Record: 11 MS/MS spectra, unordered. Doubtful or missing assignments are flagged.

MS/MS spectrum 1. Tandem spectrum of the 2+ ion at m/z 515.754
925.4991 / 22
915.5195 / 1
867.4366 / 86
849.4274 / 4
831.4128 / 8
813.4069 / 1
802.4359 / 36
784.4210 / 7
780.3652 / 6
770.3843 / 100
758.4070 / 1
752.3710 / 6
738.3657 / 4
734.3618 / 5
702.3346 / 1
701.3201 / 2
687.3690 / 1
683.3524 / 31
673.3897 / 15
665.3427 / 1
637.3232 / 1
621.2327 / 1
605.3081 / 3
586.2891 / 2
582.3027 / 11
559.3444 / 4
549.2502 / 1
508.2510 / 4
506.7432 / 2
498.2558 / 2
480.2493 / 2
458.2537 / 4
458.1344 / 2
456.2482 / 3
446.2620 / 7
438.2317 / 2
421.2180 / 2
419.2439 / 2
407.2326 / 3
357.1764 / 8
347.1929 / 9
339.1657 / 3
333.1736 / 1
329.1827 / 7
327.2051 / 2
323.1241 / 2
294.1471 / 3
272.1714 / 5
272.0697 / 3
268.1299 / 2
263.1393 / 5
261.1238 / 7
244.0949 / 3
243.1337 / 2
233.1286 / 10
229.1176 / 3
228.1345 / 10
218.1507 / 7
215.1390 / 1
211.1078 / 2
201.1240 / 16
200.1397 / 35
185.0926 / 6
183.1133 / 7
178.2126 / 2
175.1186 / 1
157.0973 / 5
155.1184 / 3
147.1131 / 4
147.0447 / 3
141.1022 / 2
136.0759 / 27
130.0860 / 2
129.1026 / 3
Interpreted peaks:
y(2)+: 263.1393
y(3)+: 419.2439
y(4)+: 582.3027
y(5)+: 683.3524
y(6)+: 770.3843
y(7)+: 867.4366
b(2)+: 261.1238
y(5)-H2O+: 665.3427
y(5)-H2O++: 333.1736
y(6)-H2O+: 752.3710
y(7)-H2O+: 849.4274
a(2)+: 233.1286
precursor-H2O++: 506.7432
PS-CO internal: 157.0973
PS internal: 185.0926
TYR internal: 421.2180
STYR internal: 508.2510
PSTYR internal: 605.3081
immonium Y: 136.0759
ID: YPSTYRPF
Estimated probability: 95%
Calculated monoisotopic mass: 1029.4920 Da | Intensity explained: 52% | Order not fixed by the main ion series: P7-F8

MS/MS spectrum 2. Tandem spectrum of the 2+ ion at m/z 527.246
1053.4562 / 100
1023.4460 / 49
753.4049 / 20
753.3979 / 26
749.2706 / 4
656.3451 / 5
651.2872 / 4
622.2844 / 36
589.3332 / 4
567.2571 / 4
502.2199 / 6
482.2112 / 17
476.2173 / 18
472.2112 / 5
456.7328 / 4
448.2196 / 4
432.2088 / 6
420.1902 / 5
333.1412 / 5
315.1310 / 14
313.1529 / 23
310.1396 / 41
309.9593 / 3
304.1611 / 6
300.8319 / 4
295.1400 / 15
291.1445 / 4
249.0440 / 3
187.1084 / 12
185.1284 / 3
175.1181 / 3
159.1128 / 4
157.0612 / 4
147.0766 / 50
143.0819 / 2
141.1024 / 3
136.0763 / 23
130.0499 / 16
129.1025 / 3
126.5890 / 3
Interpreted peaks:
y(1)+: 147.0766
y(2)+: 310.1396
y(5)+: 622.2844
b(2)+: 187.1084
b(5)+: 432.2088
y(1)-NH3+: 130.0499
y(3)-H2O+: 420.1902
a(2)+: 159.1128
PSQ-H2O internal: 295.1400
PSQ internal: 313.1529
SSSA internal: 333.1412
PSQY internal: 476.2173
immonium Y: 136.0763
ID: VSSSAPSQYQ
Estimated probability: 75%
Other contenders: something unlisted (prob. 25%)

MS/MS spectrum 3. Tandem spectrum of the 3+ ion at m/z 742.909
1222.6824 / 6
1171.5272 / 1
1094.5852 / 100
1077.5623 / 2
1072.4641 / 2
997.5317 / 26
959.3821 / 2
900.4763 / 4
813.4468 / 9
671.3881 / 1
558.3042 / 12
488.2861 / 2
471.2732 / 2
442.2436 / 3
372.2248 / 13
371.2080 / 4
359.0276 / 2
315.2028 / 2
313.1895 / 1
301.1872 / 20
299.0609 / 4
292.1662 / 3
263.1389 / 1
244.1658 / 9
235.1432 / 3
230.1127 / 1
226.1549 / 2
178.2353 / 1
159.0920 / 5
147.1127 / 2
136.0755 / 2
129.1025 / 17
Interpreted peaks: no ion series assigned
ID: unidentified

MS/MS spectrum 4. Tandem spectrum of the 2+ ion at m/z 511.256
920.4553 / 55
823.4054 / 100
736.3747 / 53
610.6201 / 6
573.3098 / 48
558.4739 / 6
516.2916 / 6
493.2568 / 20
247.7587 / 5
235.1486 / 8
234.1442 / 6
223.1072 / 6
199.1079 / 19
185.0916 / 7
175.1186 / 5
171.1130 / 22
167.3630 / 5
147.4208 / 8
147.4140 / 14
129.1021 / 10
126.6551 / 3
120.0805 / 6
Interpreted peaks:
y(1)+: 175.1186
y(4)+: 516.2916
y(5)+: 573.3098
y(6)+: 736.3747
y(7)+: 823.4054
y(8)+: 920.4553
b(2)+: 199.1079
a(2)+: 171.1130
PS internal: 185.0916
ID: TPSYGNINR
Estimated probability: 98%
Calculated monoisotopic mass: 1020.4989 Da | Intensity explained: 75% | Order not fixed by the main ion series: N6-N8

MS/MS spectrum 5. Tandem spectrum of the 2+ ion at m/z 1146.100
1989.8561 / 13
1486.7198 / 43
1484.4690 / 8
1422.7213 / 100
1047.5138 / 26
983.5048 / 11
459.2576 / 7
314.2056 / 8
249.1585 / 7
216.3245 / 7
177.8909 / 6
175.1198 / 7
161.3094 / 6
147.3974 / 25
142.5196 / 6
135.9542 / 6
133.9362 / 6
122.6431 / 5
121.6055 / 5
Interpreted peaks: no ion series assigned
ID: no reliable match

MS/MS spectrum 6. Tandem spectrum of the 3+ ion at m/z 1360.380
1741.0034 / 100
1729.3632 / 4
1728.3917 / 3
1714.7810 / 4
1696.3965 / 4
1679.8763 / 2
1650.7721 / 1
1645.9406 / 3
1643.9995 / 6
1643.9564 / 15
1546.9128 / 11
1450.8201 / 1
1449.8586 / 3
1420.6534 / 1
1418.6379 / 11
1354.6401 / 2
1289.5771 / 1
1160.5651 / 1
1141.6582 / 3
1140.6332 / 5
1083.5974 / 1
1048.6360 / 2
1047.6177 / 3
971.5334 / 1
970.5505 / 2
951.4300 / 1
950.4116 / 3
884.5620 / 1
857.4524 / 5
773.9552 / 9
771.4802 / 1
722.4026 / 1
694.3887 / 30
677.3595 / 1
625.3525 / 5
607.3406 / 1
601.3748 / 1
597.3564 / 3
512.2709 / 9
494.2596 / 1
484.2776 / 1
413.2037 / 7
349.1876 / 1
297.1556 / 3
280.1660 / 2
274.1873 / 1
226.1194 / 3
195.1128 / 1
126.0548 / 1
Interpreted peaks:
y(2)+: 274.1873
y(6)+: 694.3887
y(7)+: 857.4524
y(10)+: 1140.6332
y(13)+: 1449.8586
y(14)+: 1546.9128
y(14)++: 773.9552
y(15)+: 1643.9564
y(16)+: 1741.0034
y(20)++: 1083.5974
b(4)+: 413.2037
b(5)+: 512.2709
b(6)+: 625.3525
b(7)+: 722.4026
y(6)-NH3+: 677.3595
b(3)-H2O+: 280.1660
b(5)-H2O+: 494.2596
b(6)-H2O+: 607.3406
a(5)+: 484.2776
PP internal: 195.1128
PQ internal: 226.1194
PQA internal: 297.1556
PPPG internal: 349.1876
PPPPVI internal: 601.3748
ID: PSIDVLPPPGPPMEM[+15.9949]PLEEPQAPPPPVIGIIYPPPEVR
Estimated probability: 45%
Other contenders: PSIDVLPPPGPPM[+15.9949]EMPLEEPQAPPPPVIGIIYPPPEVR (prob. 45%)
The site of the modification is ambiguous.

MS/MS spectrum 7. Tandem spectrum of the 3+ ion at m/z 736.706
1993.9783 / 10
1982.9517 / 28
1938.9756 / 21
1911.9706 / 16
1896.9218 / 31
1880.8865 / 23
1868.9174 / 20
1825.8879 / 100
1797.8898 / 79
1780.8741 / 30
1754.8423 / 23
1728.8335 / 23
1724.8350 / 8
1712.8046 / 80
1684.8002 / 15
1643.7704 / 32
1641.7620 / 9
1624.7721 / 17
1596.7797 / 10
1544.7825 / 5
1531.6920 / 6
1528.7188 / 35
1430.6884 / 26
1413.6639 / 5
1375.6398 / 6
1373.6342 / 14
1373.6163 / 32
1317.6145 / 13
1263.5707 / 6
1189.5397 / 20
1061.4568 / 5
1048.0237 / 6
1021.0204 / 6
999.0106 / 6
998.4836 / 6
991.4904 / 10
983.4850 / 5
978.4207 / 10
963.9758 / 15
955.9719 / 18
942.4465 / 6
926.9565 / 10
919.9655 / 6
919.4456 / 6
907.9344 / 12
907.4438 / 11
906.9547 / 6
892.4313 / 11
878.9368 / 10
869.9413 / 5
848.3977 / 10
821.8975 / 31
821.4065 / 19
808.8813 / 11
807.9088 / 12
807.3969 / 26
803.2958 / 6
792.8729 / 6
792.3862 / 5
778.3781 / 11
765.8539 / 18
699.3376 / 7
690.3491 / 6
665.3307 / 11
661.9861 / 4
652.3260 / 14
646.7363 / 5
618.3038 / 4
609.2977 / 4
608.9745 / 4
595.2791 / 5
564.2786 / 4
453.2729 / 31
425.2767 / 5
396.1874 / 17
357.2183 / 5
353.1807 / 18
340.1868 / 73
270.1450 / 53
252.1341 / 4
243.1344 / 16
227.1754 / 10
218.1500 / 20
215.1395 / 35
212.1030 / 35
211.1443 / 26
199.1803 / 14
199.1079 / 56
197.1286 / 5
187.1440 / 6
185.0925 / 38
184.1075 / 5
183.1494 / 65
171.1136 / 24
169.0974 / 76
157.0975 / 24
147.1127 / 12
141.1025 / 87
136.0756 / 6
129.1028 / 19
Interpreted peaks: no ion series assigned
ID: unknown

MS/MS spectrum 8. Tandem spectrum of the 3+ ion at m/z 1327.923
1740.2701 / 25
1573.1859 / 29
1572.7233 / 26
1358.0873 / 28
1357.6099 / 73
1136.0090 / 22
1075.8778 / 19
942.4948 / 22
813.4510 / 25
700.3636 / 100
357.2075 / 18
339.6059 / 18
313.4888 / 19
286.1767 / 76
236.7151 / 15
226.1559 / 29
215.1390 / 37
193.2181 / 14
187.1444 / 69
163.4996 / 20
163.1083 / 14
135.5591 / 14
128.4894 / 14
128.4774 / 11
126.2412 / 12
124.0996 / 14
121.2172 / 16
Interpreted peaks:
y(6)+: 700.3636
y(7)+: 813.4510
y(8)+: 942.4948
b(2)+: 215.1390
b(3)+: 286.1767
b(4)+: 357.2075
a(2)+: 187.1444
PK internal: 226.1559
ID: TLAAM[+15.9949]TSFVESDGEGAEPKPSVSEDDEEDELPARDEL
Estimated probability: 60%
Other contenders: something unlisted (prob. 40%)

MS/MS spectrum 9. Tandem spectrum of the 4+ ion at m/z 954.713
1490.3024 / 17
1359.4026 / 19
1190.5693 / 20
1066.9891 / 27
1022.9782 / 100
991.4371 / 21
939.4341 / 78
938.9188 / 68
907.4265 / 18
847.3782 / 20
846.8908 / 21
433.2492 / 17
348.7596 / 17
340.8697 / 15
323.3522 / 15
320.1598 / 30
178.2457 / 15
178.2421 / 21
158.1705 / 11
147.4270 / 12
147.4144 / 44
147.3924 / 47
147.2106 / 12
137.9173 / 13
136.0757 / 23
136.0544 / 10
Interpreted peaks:
y(17)++: 846.8908
y(19)++: 938.9188
y(21)++: 1022.9782
b(3)+: 320.1598
b(4)+: 433.2492
y(9)-CH4SO+: 939.4341
immonium Y: 136.0757
ID: VGYLPVQTVLEGDALESPAPSPQHGAGAALGGDDM[+15.9949]HSR
Estimated probability: 60%
Other contenders: something unlisted (prob. 40%)

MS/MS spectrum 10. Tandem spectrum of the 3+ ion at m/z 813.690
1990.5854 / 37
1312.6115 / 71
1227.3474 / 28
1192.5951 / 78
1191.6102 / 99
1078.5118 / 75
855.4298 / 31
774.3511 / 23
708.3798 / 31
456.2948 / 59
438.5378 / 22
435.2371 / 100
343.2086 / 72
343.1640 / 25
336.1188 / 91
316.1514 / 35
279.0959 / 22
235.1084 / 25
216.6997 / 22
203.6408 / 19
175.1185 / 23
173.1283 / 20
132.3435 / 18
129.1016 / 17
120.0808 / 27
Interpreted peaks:
y(1)+: 175.1185
y(3)+: 343.2086
y(4)+: 456.2948
y(6)+: 708.3798
b(3)+: 316.1514
y(11)-CH4SO+: 1312.6115
a(2)+: 173.1283
NID internal: 343.1640
immonium F: 120.0808
ID: LSDFEDENIDMM[+15.9949]QFHDLPAR
Estimated probability: 50%
Other contenders: LSDFEDENIDM[+15.9949]MQFHDLPAR (prob. 40%)
The site of the modification is ambiguous.

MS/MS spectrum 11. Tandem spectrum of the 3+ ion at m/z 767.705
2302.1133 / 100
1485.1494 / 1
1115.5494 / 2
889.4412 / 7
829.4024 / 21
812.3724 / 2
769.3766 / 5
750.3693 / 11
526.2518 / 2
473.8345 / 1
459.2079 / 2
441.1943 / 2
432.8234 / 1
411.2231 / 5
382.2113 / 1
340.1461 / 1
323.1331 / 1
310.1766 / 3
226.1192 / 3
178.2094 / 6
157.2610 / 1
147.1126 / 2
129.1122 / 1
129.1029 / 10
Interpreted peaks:
y(1)+: 147.1126
y(7)+: 829.4024
b(8)+: 889.4412
b(10)+: 1115.5494
y(1)-H2O+: 129.1029
y(7)-NH3+: 812.3724
ID: KYGPQVSEPEDNKPDINNEK
Estimated probability: 60%
Other contenders: something unlisted (prob. 40%)

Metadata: Organisms in this study: Spodoptera frugiperda and Trichoplusia ni. Protease used: trypsin. Where isotope peaks gave a fragment's charge, it was converted to its singly charged m/z.